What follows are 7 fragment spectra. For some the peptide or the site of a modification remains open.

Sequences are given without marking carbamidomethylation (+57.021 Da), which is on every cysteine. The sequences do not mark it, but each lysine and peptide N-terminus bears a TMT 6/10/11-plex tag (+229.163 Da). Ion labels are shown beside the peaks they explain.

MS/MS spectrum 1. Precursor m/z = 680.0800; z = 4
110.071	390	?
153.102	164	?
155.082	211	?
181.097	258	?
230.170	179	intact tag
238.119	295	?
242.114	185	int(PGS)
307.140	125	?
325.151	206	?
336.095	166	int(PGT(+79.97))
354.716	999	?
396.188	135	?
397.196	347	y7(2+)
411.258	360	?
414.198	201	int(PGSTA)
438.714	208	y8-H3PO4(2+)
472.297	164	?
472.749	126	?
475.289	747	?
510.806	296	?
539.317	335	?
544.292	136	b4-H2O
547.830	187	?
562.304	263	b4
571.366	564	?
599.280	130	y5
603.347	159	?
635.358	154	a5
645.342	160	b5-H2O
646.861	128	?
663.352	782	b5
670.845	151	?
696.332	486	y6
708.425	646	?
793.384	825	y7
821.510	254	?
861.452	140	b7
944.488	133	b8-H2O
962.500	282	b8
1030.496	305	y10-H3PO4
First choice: SGTSTPTTPGSTAITPGT(+79.97)PPSYSSR
Confidence in the match: highly likely
Modified residues: phosphorylation on T18

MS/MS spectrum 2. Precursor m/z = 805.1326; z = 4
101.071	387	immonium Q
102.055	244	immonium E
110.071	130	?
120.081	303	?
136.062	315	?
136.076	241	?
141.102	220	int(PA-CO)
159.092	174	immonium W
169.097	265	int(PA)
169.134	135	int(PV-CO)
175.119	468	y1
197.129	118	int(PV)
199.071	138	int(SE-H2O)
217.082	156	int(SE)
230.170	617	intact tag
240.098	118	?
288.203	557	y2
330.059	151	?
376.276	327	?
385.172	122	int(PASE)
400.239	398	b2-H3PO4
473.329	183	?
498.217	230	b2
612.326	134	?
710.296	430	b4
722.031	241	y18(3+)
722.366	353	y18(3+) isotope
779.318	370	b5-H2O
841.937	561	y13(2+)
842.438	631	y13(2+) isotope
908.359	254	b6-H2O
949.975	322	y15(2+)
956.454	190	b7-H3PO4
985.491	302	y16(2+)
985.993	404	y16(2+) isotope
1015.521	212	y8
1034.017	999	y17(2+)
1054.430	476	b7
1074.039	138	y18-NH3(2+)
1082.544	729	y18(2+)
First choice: TS(+79.97)PDSEQPPASEPVWERPWSVEEIR
Confidence in the match: more likely than not
Close rivals: T(+79.97)SPDSEQPPASEPVWERPWSVEEIR [less likely]

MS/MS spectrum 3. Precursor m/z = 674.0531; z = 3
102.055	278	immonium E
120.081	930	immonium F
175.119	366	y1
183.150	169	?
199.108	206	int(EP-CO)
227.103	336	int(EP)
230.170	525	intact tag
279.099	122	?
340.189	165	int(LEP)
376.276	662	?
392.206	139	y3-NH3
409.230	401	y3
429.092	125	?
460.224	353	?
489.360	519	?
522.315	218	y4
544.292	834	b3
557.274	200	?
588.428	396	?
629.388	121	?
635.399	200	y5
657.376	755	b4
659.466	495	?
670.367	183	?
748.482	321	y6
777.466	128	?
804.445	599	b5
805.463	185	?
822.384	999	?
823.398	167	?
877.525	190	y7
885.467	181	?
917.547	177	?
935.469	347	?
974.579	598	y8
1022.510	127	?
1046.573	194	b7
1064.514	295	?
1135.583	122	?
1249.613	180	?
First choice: GEQLFLEPELIIPHR
Confidence in the match: almost certain
Modified residues: only the fixed ones

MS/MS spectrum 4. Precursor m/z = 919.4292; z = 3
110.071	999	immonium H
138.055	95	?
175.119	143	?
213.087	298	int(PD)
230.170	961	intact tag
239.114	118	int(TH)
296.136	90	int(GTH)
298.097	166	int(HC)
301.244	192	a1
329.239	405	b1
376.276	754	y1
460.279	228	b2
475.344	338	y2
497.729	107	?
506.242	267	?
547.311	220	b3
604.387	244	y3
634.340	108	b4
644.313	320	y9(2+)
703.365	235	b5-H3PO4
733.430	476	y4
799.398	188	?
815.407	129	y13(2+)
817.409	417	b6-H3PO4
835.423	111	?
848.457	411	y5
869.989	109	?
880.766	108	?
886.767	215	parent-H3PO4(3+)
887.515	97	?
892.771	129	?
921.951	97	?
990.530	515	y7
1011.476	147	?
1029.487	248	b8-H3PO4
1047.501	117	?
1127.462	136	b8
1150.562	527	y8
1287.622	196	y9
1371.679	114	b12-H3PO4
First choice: VMSSS(+79.97)NPDLAGTHCAADEEVK
Confidence in the match: highly likely
Close rivals: VMSS(+79.97)SNPDLAGTHCAADEEVK [less likely]
Modified residues: phosphorylation on S5

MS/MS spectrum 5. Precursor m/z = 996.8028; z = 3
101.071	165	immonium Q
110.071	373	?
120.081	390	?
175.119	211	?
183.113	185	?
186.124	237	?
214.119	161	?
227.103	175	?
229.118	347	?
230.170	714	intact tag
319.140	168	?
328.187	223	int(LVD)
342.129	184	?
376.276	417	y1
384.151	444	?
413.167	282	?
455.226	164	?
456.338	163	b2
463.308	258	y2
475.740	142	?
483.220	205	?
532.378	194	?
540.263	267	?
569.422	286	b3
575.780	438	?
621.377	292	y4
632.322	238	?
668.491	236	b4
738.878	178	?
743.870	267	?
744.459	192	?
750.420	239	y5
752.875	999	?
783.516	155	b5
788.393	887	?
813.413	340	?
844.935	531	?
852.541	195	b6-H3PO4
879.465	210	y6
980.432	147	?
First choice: ILLVDS(+79.97)PGM(+15.99)GDGEDEQQEEGTSK
Confidence in the match: highly likely
Modified residues: phosphorylation on S6 and oxidation on M9

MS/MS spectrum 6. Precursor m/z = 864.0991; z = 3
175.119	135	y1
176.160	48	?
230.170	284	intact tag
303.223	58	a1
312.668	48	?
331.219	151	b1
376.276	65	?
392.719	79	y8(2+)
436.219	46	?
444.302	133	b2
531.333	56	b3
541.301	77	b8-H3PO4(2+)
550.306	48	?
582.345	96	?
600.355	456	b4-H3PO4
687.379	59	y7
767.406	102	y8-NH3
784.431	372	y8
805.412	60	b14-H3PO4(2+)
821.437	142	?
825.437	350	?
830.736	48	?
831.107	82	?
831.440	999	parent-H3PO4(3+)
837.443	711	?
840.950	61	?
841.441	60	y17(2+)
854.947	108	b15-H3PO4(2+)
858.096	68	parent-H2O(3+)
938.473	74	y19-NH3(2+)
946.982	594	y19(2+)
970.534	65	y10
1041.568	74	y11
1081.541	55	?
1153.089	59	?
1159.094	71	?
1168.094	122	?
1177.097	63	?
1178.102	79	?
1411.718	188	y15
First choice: TLSS(+79.97)PNNRPSGEASVPPTSAVGR
Confidence in the match: almost certain
Modified residues: phosphorylation on S4

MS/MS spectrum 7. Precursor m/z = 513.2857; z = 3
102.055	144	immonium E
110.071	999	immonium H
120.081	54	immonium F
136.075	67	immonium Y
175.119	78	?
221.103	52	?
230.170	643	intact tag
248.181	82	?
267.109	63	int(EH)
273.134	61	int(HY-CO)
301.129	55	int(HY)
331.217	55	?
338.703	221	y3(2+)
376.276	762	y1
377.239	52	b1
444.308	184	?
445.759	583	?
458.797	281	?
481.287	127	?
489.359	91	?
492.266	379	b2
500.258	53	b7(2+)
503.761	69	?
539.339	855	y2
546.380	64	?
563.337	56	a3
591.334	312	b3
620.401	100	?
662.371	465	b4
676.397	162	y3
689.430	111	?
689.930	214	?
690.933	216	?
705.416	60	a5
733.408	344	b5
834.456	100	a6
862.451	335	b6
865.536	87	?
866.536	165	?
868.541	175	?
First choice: FDVAAEHYK
Confidence in the match: almost certain
Modified residues: only the fixed ones

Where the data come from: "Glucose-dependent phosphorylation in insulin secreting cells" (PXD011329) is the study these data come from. The sample under study is from Rattus norvegicus. The study asks how glucose stimulation changes protein phosphorylation and kinase activity over time in insulin-secreting rat beta-cells. INS-1E cells were exposed to high glucose (16.7 mM) or kept at low glucose (2.5 mM) for 5, 30 and 60 min. Samples were TMT10plex-multiplexed, so each run holds several conditions, and both phospho-enriched and non-enriched fractions were analysed. Protease for the digest: trypsin. The peptides were measured on LTQ Orbitrap Elite.